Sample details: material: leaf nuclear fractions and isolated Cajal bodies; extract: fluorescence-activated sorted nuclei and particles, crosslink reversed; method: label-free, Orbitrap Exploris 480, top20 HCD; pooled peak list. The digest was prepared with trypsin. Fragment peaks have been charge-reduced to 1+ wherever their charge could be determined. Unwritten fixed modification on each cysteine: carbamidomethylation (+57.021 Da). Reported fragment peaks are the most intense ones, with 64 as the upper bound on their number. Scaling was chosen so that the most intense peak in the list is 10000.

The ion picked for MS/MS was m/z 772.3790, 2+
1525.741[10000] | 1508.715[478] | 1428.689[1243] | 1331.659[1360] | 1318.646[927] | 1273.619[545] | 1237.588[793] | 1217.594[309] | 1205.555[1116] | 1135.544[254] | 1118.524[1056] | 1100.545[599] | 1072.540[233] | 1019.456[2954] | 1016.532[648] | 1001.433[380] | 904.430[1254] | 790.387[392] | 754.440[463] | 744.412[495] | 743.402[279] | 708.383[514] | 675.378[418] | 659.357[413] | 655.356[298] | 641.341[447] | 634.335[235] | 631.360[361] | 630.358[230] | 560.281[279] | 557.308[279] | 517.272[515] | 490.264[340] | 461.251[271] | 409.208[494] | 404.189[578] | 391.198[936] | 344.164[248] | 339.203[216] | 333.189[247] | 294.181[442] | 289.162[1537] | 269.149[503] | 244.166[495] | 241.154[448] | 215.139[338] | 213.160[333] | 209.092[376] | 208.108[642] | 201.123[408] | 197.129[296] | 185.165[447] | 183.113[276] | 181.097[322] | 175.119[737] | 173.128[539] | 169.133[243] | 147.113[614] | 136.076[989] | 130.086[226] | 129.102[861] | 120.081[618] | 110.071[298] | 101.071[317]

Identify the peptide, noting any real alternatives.
  QPLSVDNCLLDNR | 0.99

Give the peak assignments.
101.071 a1; 175.119 y1; 208.108 b2-H2O; 209.092 b2-NH3; 289.162 y2; 339.203 b3; 404.189 y3; 409.208 b4-NH3; 517.272 y4; 630.358 y5; 790.387 y6; 904.430 y7; 1019.456 y8; 1118.524 y9; 1205.555 y10; 1237.588 b11-H2O; 1318.646 y11

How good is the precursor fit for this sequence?
Theoretical m/z 772.3803; mass error -1.7 ppm.